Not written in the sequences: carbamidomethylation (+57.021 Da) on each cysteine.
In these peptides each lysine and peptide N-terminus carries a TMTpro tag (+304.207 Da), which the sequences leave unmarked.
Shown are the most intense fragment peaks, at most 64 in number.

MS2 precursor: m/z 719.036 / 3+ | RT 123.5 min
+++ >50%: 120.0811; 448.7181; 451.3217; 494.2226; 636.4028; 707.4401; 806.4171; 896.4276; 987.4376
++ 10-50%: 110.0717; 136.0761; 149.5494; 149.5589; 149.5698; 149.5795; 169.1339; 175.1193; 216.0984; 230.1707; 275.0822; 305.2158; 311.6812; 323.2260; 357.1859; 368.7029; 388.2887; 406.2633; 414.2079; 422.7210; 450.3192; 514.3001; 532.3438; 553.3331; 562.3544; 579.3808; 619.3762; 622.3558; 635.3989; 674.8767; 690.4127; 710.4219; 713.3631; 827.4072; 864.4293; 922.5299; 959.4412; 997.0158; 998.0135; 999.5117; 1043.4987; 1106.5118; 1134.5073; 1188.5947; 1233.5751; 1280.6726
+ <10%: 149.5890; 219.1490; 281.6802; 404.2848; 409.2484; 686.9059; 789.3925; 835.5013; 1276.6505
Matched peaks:
- 451.3217: y1
- 579.3808: y2
- 636.4028: y3
- 707.4401: y4
- 835.5013: y5
- 922.5299: y6
- 406.2633: b1
- 553.3331: b2
- 713.3631: b3
- 827.4072: b4
- 987.4376: b5
- 1134.5073: b6
- 1233.5751: b7
- 562.3544: y2-NH3
- 281.6802: y2-NH3++
- 619.3762: y3-NH3
- 690.4127: y4-NH3
- 959.4412: a5
- 1106.5118: a6
- 216.0984: internal-SQ
- 275.0822: internal-CN
- 120.0811: imm F
- 305.2158: cleaved tag
Possible peptides:
#1 TFCNCFVSQAGQK - almost certain, 99%
Elemental formula: C81[13C]14H149N21[15N]4O27S2
Calculated mass: 2154.0847 Da
Bonds covered: 12 of 12
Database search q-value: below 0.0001
Species: Mus musculus
Precursor neutral mass: 2154.086 Da

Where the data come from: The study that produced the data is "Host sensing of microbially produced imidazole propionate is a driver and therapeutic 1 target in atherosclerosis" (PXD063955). Taxon: Mus musculus. Digestion was done with trypsin. Instrument used: Orbitrap Fusion. Fragmentation used: HCD.